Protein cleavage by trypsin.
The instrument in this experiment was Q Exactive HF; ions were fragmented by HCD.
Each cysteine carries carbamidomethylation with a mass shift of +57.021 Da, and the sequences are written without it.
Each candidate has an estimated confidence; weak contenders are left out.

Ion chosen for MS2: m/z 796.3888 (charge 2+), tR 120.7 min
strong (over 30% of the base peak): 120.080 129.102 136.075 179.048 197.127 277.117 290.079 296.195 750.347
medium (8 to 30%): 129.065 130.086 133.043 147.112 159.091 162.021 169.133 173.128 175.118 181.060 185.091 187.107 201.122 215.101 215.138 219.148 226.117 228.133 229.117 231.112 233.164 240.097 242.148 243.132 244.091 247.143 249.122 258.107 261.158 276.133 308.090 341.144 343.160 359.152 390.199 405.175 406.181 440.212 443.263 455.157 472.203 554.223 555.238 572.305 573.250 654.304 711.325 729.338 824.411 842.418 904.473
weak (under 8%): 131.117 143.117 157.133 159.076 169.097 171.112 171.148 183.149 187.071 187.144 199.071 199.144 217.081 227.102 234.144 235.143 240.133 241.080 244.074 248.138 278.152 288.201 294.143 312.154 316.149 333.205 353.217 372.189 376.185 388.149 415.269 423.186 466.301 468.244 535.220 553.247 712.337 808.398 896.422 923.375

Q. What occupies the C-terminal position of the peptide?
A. Cysteine, symbol C.

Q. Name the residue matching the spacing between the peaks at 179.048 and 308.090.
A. The match is glutamate (E): gap 129.042, residue mass 129.043.

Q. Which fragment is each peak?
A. 179.048 = y(1); 308.090 = y(2); 455.157 = y(3); 554.223 = y(4); 750.347 = y(6); 215.101 = b(2); 343.160 = b(3); 472.203 = b(4); 573.250 = b(5); 729.338 = b(7); 842.418 = b(8); 290.079 = y(2)-H2O; 555.238 = b(5)-H2O; 654.304 = b(6)-H2O; 711.325 = b(7)-H2O; 824.411 = b(8)-H2O; 187.107 = a(2); 296.195 = internal PVV; 341.144 = internal QET-H2O; 359.152 = internal QET; 376.185 = internal VFE; 443.263 = internal PVVF; 572.305 = internal PVVFE; 120.080 = immonium F; 133.043 = immonium C(cam)

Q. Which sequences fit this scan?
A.
1) DVQETVGLPVVFEC (prob. 99%)